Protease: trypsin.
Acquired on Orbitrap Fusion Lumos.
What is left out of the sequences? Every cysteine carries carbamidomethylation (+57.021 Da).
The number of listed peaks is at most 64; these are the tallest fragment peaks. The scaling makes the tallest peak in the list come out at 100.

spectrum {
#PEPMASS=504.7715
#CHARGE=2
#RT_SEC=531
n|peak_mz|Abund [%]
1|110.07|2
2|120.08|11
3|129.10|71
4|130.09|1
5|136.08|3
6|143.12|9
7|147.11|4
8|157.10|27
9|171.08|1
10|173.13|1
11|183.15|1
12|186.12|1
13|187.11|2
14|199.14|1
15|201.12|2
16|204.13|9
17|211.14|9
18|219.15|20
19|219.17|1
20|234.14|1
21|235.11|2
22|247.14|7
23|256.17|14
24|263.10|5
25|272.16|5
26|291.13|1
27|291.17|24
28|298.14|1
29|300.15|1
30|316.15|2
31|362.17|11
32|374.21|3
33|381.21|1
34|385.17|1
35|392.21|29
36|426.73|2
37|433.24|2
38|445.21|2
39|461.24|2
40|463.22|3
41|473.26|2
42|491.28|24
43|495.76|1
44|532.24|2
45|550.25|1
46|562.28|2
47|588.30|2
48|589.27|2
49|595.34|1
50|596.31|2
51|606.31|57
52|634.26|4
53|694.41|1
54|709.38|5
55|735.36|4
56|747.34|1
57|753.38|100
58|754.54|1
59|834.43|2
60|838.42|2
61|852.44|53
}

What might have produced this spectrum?
GVVFDVTSGK (prob. 99%)

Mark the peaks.
imm. F = 120.08 | a2+ = 129.10 | y1-NH3+ = 130.09 | y1+ = 147.11 | b2+ = 157.10 | int. VT-CO = 173.13 | y2-H2O+ = 186.12 | y2-NH3+ = 187.11 | int. VV = 199.14 | int. VT = 201.12 | y2+ = 204.13 | int. VF-CO = 219.15 | int. FD-CO = 235.11 | int. VF = 247.14 | b3+ = 256.17 | int. FD = 263.10 | y3+ = 291.17 | int. DVT-H2O = 298.14 | int. DVT = 316.15 | int. VFD = 362.17 | y4-H2O+ = 374.21 | y4+ = 392.21 | y8++ = 426.73 | int. VVFD = 461.24 | int. FDVT = 463.22 | y5+ = 491.28 | p-H2O++ = 495.76 | y6-H2O+ = 588.30 | y6+ = 606.31 | y7-H2O+ = 735.36 | y7+ = 753.38 | y8-H2O+ = 834.43 | y8+ = 852.44

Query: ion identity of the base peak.
m/z 753.38 represents y7+, namely the last 7 residues (FDVTSGK), charge 1+.

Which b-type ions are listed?
b2 and b3.

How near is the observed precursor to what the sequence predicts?
Computed m/z 504.7717, giving -0.3 ppm error.